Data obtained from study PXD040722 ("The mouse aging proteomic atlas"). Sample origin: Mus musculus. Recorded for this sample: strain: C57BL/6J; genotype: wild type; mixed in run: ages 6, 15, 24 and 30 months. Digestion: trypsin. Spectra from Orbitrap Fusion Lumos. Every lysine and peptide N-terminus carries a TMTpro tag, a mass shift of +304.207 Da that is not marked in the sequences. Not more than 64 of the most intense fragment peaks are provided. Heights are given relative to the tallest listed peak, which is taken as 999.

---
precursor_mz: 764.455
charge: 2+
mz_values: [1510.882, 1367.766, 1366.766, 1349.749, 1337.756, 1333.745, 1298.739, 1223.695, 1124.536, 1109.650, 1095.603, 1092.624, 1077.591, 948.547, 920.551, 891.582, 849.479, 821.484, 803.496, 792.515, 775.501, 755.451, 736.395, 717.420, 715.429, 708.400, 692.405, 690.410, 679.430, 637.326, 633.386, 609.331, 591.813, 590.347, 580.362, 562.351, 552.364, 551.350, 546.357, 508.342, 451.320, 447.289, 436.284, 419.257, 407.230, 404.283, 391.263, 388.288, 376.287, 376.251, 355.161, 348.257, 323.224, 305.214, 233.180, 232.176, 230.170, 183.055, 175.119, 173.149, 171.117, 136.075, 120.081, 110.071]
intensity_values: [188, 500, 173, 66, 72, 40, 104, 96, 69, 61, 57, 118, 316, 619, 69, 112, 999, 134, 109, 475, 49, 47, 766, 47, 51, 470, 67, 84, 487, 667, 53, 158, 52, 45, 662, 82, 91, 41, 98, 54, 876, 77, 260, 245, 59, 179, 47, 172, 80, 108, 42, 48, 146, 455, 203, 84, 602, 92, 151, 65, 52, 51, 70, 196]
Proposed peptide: NW(+31.99)VLVEK
P(correct): 90%
Mods: dioxidation on W2 | Chemical formula: C58[13C]14H116N12[15N]4O19 | Calculated monoisotopic mass: 1526.8954 Da | From protein: Adenosine kinase (Adk, P55264) | Residues: 171-177 | Protein's organism: Mus musculus | Neutral mass: 1526.895 Da | Residues whose order the peaks leave open: none
Fragment ions: 451.320 = y_1, 580.362 = y_2, 679.430 = y_3, 792.515 = y_4, 891.582 = y_5, 1109.650 = y_6, 419.257 = b_1, 637.326 = b_2, 736.395 = b_3, 849.479 = b_4, 948.547 = b_5, 1077.591 = b_6, 562.351 = y_2-H2O, 1092.624 = y_6-NH3, 391.263 = a_1, 609.331 = a_2, 708.400 = a_3, 821.484 = a_4, 920.551 = a_5, 755.451 = prec-H2O²⁺, 305.214 = intact tag